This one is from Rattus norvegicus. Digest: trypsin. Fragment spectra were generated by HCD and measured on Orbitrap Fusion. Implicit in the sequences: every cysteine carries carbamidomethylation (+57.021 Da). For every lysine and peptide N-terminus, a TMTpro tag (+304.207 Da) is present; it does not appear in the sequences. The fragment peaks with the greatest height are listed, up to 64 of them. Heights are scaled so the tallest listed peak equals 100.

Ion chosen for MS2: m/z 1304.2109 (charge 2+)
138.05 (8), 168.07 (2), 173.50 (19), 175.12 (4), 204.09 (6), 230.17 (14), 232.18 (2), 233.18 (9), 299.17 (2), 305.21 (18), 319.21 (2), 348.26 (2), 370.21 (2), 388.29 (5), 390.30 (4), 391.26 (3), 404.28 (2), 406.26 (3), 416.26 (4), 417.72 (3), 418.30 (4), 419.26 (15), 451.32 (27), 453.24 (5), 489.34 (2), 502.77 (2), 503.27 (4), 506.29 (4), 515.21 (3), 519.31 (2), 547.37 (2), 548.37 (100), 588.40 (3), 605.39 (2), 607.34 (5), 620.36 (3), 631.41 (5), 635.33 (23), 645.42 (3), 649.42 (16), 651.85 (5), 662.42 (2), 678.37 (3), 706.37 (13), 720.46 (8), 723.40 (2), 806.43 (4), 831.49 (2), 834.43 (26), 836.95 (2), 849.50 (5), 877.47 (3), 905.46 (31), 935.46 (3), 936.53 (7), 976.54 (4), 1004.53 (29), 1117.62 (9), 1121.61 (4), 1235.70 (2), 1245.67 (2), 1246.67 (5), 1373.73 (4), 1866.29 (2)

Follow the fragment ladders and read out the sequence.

Since the precursor at m/z 1304.2109 has charge 2+, its neutral mass is 2606.407 Da.

From the C-terminus, the y series, with water plus one proton (19.018) as its origin:
y1 451.32: +432.30 = K(+304.21)
y2 548.37: +97.05 = P
y3 649.42: +101.05 = T
y4 720.46: +71.04 = A
y5 849.50: +129.04 = E
y6 936.53: +87.03 = S
y8 1121.61: +185.08 = a gap (could be A + N, or G + Q, in either order)
Beyond the last y ion, up to the whole peptide (MH+): 1485.80 = an unresolved gap

The b series goes from the N-terminus, and its starting value is a proton (1.007):
b1 419.26: +418.25 = N with the terminal +304.21
b2 506.29: +87.03 = S
b3 635.33: +129.04 = E
b4 706.37: +71.04 = A
b5 834.43: +128.06 = Q
b6 905.46: +71.03 = A
b7 1004.53: +99.07 = V
b8 1117.62: +113.09 = L/I
b9 1245.67: +128.05 = Q
b? 1373.73: +128.06 = a gap (could be Q, or A + G, in either order)

Given the precursor mass, the b ion at 1373.73 and the y ion at 1121.61 break bonds that are 113.08 apart: L/I

So far the sequence reads NSEAQAVLQ[gap 128.06]L[gap 185.08]SEATPK, with masses in place of the unread parts. L stands for leucine or isoleucine, which have the same mass.

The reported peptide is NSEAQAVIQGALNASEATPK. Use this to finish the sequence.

128.06 Da is GA, whose residues add up to 128.059.
185.08 Da is NA, whose residues add up to 185.080.
Whole peptide: calculated 2606.416 Da, measured 2606.407.

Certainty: 99%
Fragment assignments:
QAV internal: 299.17
cleaved tag: 305.21
AQAV internal: 370.21
a1: 391.26
b1: 419.26
y1: 451.32
b2: 506.29
y2: 548.37
a3: 607.34
y3-H2O: 631.41
b3: 635.33
y3: 649.42
a4: 678.37
b4: 706.37
y4: 720.46
a5: 806.43
y5-H2O: 831.49
b5: 834.43
y5: 849.50
a6: 877.47
b6: 905.46
y6: 936.53
a7: 976.54
b7: 1004.53
b8: 1117.62
y8: 1121.61
b9: 1245.67
b11: 1373.73